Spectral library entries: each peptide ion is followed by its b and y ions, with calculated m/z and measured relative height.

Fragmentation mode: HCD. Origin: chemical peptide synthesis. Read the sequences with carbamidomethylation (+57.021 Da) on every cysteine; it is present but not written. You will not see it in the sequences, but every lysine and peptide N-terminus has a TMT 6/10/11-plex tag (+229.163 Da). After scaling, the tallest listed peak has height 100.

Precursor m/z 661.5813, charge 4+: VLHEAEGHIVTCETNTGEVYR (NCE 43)
175.119 = 25 "y1"
290.194 = 17 "b3++"
329.239 = 20 "b1"
338.182 = 15 "y2"
354.716 = 21 "b4++"
368.200 = 10 "b8+++"
390.234 = 15 "b5++"
405.894 = 4 "b9+++"
437.251 = 22 "y3"
438.917 = 2 "b10+++"
442.323 = 38 "b2"
454.756 = 14 "b6++"
472.600 = 1 "b11+++"
483.266 = 29 "b7++"
551.796 = 100 "b8++"
566.293 = 9 "y4"
579.382 = 17 "b3"
608.338 = 23 "b9++"
623.315 = 37 "y5"
657.872 = 10 "b10++"
708.424 = 15 "b4"
724.362 = 19 "y6"
736.358 = 1 "b18+++"
779.461 = 10 "b5"
838.405 = 17 "y7"
908.504 = 18 "b6"
939.453 = 9 "y8"
965.525 = 40 "b7"
1068.496 = 2 "y9"
1102.584 = 5 "b8"
1228.526 = 2 "y10"
1329.574 = 2 "y11"

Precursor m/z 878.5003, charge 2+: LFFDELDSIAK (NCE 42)
343.254 = 100 "b1"
376.276 = 56 "y1"
447.313 = 55 "y2"
490.323 = 50 "b2"
560.397 = 12 "y3"
637.391 = 14 "b3"
647.429 = 44 "y4"
752.418 = 60 "b4"
762.456 = 15 "y5"
875.540 = 8 "y6"
881.461 = 27 "b5"
994.545 = 7 "b6"
1004.583 = 10 "y7"
1109.572 = 28 "b7"
1119.609 = 5 "y8"
1196.604 = 12 "b8"
1266.678 = 4 "y9"
1309.688 = 3 "b9"
1380.725 = 2 "b10"
1413.746 = 3 "y10"

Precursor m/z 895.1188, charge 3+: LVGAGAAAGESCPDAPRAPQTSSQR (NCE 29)
175.119 = 8 "y1"
303.178 = 1 "y2"
343.254 = 20 "b1"
442.323 = 15 "b2"
499.344 = 5 "b3"
564.299 = 5 "y10++"
570.381 = 6 "b4"
578.289 = 1 "y5"
599.818 = 100 "y11++"
627.403 = 5 "b5"
698.440 = 7 "b6"
705.858 = 5 "y13++"
706.348 = 1 "y6"
769.477 = 11 "b7"
785.873 = 1 "y14++"
803.401 = 8 "y7"
829.389 = 13 "y15++"
840.514 = 8 "b8"
874.438 = 8 "y8"
897.536 = 3 "b9"
905.459 = 3 "b17++"
922.421 = 4 "y17++"
940.978 = 2 "b18++"
957.940 = 6 "y18++"
993.458 = 5 "y19++"
1026.578 = 10 "b10"
1028.977 = 3 "y20++"
1057.488 = 10 "y21++"
1093.006 = 5 "y22++"
1104.057 = 1 "b21++"
1113.610 = 3 "b11"
1121.517 = 28 "y23++"
1147.573 = 2 "b22++"
1171.051 = 27 "y24++"
1191.089 = 1 "b23++"
1198.629 = 8 "y11"
1255.119 = 7 "b24++"
1273.641 = 4 "b12"
1485.720 = 24 "b14"
1556.758 = 3 "b15"

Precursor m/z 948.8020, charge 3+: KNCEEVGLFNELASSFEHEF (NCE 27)
431.254 = 11 "b3++"
432.188 = 68 "y3"
495.776 = 11 "b4++"
560.297 = 43 "b5++"
561.230 = 16 "y4"
587.428 = 5 "b1"
609.831 = 51 "b6++"
638.342 = 43 "b7++"
694.884 = 100 "b8++"
708.299 = 11 "y5"
768.418 = 65 "b9++"
795.331 = 14 "y6"
825.440 = 38 "b10++"
882.363 = 35 "y7"
889.961 = 100 "b11++"
946.503 = 76 "b12++"
953.400 = 30 "y8"
982.022 = 70 "b13++"
1025.538 = 27 "b14++"
1066.484 = 22 "y9"
1069.054 = 11 "b15++"
1119.587 = 8 "b5"
1142.588 = 8 "b16++"
1195.527 = 8 "y10"
1207.109 = 73 "b17++"
1218.655 = 8 "b6"
1275.639 = 8 "b18++"
1309.570 = 19 "y11"
1456.638 = 14 "y12"
1626.743 = 5 "y14"

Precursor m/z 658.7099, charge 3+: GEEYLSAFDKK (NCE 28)
287.192 = 2 "b1"
367.270 = 100 "y2++"
376.276 = 6 "y1"
416.234 = 7 "b2"
424.784 = 7 "y3++"
498.318 = 7 "y4++"
533.837 = 6 "y5++"
545.277 = 7 "b3"
577.353 = 8 "y6++"
633.895 = 6 "y7++"
708.340 = 6 "b4"
715.426 = 11 "y8++"
733.534 = 3 "y2"
779.948 = 5 "y9++"
799.927 = 4 "b10++"
821.424 = 4 "b5"
844.469 = 2 "y10++"
848.561 = 2 "y3"
979.493 = 2 "b7"
995.629 = 1 "y4"
1153.698 = 1 "y6"
1241.589 = 14 "b9"

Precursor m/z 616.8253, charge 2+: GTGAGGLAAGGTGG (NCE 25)
133.061 = 5 "y2"
234.108 = 27 "y3"
291.130 = 10 "y4"
348.151 = 21 "y5"
388.239 = 1 "b2"
419.188 = 26 "y6"
445.261 = 2 "b3"
490.226 = 13 "y7"
516.298 = 7 "b4"
573.319 = 6 "b5"
630.341 = 23 "b6"
743.425 = 60 "b7"
814.462 = 96 "b8"
885.499 = 100 "b9"
942.521 = 42 "b10"
999.542 = 31 "b11"
1100.590 = 2 "b12"